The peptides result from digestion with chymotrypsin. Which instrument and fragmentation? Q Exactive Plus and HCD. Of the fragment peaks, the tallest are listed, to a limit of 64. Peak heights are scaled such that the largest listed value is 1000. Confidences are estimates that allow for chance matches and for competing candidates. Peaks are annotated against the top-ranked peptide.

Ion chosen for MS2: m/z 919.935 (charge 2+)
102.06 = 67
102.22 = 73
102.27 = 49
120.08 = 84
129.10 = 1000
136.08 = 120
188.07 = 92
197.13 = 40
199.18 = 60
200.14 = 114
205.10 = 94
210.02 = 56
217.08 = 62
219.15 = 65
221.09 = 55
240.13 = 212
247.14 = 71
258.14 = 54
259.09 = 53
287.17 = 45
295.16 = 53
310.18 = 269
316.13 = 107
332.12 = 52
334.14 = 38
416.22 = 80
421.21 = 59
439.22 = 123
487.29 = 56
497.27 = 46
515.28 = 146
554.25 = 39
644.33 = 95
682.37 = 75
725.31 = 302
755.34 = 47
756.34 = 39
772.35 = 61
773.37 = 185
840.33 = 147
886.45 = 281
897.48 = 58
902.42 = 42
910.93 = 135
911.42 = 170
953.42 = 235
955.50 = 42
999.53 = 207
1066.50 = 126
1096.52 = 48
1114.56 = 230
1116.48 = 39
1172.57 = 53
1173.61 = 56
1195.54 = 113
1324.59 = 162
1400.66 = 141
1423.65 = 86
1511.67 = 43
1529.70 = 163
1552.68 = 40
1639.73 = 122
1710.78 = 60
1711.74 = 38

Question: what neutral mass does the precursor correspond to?
1837.855 Da, where the mass equals 2 times (m/z − 1.00728).

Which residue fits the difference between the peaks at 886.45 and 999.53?
The step is 113.08; leucine or isoleucine (L/I) has residue mass 113.08 and matches it.

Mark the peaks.
y2+ +KY	310.18
y3+ +E	439.22
y4+ +D	554.25
y6+ +GN	725.31
y7+ +D	840.33
y8+ +L	953.42
y9+ +I	1066.50
y10+ +E	1195.54
y11+ +E	1324.59
y12+ +V	1423.65
y14+ +SE	1639.73
y15+ +A	1710.78
b2+ +KA	200.14
b3+ +S	287.17
b4+ +E	416.22
b5+ +V	515.28
b7+ +EE	773.37
b8+ +I	886.45
b9+ +L	999.53
b10+ +D	1114.56
b13+ +GND	1400.66
b14+ +E	1529.70
y3-H2O+	421.21
b5-H2O+	497.27
b7-NH3+	756.34
a5+	487.29
prec-H2O++	910.93
prec-NH3++	911.42
SE internal	217.08
EK-H2O internal	240.13
EK internal	258.14
EE internal	259.09
immonium E	102.06
immonium Y	136.08

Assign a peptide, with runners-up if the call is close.
KASEVEEILDGNDEKY
Confidence in the match: confident, 99%